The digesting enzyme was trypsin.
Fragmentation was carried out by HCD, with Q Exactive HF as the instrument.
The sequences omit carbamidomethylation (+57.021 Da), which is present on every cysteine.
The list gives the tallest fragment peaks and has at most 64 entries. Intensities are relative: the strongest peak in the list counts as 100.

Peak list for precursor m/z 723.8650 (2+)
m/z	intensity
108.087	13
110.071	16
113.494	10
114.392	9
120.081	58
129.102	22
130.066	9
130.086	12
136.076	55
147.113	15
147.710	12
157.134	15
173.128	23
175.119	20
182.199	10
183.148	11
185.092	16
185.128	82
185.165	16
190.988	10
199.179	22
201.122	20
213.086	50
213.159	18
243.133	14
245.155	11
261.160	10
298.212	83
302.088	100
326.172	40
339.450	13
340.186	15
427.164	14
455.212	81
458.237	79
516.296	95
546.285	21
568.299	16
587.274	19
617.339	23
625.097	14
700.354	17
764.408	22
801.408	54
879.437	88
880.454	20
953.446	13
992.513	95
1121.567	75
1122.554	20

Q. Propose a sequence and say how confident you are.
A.
  DPIEIDFTPPFR (confidence 0.99)

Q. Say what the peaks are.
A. 175.12 y(1) +R, 516.30 y(4) +PPF, 617.34 y(5) +T, 764.41 y(6) +F, 879.44 y(7) +D, 992.51 y(8) +I, 1121.57 y(9) +E, 213.09 b(2) +DP, 326.17 b(3) +I, 455.21 b(4) +E, 568.30 b(5) +I, 185.09 a(2), 243.13 int IE, 340.19 int PIE, 120.08 Imm-F